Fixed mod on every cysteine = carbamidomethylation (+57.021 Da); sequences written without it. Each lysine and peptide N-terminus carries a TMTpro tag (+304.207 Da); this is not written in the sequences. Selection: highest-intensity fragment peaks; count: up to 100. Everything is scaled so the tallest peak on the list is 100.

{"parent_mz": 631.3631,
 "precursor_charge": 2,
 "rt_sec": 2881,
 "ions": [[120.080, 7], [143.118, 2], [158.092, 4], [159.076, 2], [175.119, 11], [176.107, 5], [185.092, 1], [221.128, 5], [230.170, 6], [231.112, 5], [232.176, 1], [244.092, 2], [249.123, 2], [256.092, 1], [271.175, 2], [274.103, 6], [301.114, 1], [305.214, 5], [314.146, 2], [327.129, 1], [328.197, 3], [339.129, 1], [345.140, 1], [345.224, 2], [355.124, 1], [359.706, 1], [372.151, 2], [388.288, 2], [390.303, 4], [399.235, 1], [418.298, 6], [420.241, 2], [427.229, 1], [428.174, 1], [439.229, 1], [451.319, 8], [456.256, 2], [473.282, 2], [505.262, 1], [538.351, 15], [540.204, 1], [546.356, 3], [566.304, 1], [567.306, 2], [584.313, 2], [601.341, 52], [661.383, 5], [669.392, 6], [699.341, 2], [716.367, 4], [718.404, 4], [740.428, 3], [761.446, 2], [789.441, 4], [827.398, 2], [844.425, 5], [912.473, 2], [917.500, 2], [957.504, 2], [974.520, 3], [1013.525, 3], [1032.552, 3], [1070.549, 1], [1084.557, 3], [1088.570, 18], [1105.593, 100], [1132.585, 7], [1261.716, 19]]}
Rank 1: IQN[Deamidated]GAQGIR
Confidence in the match: very high, 99%
Alternative assignments: none
Elemental formula: C47[13C]7H93N15[15N]2O17
Error: +0.4 ppm
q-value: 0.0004
Protein: Heterogeneous nuclear ribonucleoprotein H (Hnrnph1, O35737)
Location: 36-44
Protein's organism: Mus musculus
Fragment annotation: y1-17 at 158.092; y1 at 175.119; int(N[Deamidated]GA) at 244.092; y2-17 at 271.175; int(QN[Deamidated]G) at 301.114; intact tag at 305.214; int(GAQG) at 314.146; y3-17 at 328.197; y3 at 345.224; int(QN[Deamidated]GA) at 372.151; a1 at 390.303; b1 at 418.298; y4-17 at 456.256; y4 at 473.282; b2 at 546.356; y6-17 at 584.313; y6 at 601.341; b3 at 661.383; y7-17 at 699.341; y7 at 716.367; b4 at 718.404; a5 at 761.446; b5 at 789.441; y8-17 at 827.398; y8 at 844.425; b6 at 917.500; b7 at 974.520; parent at 1261.716

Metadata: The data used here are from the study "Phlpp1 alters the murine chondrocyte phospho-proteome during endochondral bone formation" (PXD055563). Organism(s): Mus musculus. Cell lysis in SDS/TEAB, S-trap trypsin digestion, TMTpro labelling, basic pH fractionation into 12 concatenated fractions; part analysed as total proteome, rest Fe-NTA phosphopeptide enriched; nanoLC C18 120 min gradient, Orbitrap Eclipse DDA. Conditions of this sample: material: chondrocytes; extract: total protein (unenriched); fraction: 09. Protease: trypsin.